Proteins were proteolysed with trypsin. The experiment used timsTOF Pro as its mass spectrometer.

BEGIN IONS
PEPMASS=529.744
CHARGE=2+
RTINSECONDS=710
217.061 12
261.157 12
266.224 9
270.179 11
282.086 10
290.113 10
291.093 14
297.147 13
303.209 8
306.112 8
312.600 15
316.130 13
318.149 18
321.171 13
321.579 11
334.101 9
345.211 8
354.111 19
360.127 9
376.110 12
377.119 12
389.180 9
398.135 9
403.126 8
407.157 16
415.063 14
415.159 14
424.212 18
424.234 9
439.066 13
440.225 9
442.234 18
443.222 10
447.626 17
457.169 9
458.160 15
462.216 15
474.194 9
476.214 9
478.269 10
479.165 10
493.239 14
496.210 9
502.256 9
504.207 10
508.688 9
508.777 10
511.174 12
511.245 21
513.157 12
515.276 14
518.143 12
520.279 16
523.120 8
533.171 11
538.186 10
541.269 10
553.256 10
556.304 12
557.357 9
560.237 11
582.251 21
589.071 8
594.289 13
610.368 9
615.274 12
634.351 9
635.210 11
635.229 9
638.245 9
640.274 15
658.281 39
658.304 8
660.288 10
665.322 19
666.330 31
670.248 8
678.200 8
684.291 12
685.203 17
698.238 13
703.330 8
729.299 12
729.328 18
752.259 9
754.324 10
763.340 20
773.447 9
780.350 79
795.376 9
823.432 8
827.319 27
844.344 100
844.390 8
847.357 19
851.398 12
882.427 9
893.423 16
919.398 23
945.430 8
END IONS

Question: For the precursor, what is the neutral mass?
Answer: 1057.473 Da [(m/z − 1.00728) × 2].

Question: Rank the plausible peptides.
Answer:
- TLDAM(ox)SYNK (prob. 99%)

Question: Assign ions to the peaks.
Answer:
261.157  y2
424.212  y3
511.245  y4
658.281  y5
729.328  y6
844.344  y7
493.239  y4-H2O
640.274  y5-H2O
665.322  y6-CH4SO
780.350  y7-CH4SO
827.319  y7-NH3
893.423  y8-CH4SO

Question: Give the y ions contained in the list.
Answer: y2, y3, y4, y5, y6 and y7.